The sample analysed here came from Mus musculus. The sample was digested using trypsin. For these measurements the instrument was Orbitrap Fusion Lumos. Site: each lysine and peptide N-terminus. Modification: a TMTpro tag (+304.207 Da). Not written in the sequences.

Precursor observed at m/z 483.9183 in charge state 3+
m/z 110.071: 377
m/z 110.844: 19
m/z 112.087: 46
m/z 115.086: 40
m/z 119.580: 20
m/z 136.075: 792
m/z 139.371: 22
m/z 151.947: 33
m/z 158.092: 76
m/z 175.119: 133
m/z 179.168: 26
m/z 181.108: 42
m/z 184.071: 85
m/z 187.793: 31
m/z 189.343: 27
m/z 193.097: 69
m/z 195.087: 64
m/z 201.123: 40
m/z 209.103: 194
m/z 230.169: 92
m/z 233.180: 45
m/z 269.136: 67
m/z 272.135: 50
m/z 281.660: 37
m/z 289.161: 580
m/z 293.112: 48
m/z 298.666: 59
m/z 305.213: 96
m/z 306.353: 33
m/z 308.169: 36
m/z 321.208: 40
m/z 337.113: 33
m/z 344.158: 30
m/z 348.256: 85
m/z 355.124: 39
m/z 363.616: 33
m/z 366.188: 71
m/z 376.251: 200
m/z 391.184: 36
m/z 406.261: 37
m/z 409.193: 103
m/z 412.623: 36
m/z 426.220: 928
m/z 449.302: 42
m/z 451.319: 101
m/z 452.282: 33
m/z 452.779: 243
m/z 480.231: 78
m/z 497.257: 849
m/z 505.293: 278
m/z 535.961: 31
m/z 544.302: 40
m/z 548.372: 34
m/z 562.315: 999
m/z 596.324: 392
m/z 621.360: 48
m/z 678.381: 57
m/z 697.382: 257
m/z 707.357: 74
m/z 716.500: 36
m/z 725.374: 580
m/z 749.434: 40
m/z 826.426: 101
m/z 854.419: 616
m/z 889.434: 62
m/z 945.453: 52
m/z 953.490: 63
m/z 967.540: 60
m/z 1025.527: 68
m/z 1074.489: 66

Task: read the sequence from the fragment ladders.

The precursor at m/z 483.9183 with charge 3+ has a neutral mass of 1448.733 Da.

y ions, from the C-terminus, starting at water plus a proton (19.018):
y1 175.119: +156.101 = R
y ion 289.161: +114.042 = possibly N, or G + G
y ion 426.220: +137.059 = H
y ion 497.257: +71.037 = A
y ion 596.324: +99.067 = V
y ion 945.453: +349.129 = a gap that could be W + Y
y ion 1074.489: +129.036 = E
Between the last y ion and the whole peptide (MH+): 375.25 = A with the terminal +304.21

The b-ion series, read from the N-terminus, with a start of 1.007 (one proton):
b1 376.251: +375.244 = A with the terminal +304.21
b2 505.293: +129.042 = E
b3 562.315: +57.022 = G
b4 725.374: +163.059 = Y
b5 854.419: +129.045 = E
b6 953.490: +99.071 = V

Partial sequence: AEGYEVAH[114.042]R.

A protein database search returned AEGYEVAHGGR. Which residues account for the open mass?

114.042 Da is GG, whose residues add up to 114.043.
Peptide mass: 1448.733 Da (calculated).

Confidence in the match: 0.99
Assignments:
- imm. H, 110.07
- imm. R-NH3, 112.09
- imm. Y, 136.08
- y1-NH3, 158.09
- y1, 175.12
- int(AH-CO), 181.11
- int(HG), 195.09
- int(AH), 209.10
- y3-NH3, 272.14
- y3, 289.16
- int(YE), 293.11
- y6 2+, 298.67
- cleaved tag, 305.21
- int(VAH), 308.17
- a1, 348.26
- b1, 376.25
- y4-NH3, 409.19
- y4, 426.22
- y5-NH3, 480.23
- y5, 497.26
- b2, 505.29
- b3-H2O, 544.30
- b3, 562.32
- y6, 596.32
- a4, 697.38
- b4, 725.37
- a5, 826.43
- b5, 854.42
- y9, 945.45
- b6, 953.49
- y10, 1074.49